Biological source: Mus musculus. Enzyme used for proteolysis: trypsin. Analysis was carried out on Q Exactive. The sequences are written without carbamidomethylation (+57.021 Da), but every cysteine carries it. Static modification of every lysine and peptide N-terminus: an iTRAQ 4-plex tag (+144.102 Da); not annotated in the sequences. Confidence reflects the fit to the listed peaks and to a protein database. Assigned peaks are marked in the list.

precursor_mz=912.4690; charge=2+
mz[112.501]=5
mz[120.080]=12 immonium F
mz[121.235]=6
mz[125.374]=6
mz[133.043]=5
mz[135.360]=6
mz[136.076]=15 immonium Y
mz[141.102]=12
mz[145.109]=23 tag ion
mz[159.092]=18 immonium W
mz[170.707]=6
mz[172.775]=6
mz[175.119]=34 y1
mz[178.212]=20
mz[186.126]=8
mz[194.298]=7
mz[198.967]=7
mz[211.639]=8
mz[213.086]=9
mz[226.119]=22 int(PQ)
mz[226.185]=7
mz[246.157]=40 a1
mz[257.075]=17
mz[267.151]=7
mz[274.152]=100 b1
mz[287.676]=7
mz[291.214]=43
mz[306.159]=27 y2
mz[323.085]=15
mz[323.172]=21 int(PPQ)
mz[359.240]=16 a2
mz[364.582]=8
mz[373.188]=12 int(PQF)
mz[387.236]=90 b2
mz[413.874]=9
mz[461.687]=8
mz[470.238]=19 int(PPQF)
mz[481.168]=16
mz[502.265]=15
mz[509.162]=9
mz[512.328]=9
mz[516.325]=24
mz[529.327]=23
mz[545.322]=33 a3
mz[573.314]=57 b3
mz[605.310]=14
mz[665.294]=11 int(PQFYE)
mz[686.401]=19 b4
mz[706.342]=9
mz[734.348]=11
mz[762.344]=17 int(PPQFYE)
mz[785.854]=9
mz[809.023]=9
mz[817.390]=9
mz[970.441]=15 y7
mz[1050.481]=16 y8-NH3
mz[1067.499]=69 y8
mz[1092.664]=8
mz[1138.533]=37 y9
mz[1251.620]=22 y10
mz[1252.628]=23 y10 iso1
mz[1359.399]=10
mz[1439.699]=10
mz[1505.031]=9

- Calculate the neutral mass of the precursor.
  1822.923 Da, found by subtracting 1.00728 from the m/z and multiplying the difference by 2.

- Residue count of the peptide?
  Number of residues: 13.

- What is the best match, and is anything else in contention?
  EIWLAPPQFYEMR
Posterior probability: 0.99

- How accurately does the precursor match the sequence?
  +2.0 ppm, based on a calculated m/z of 912.4672.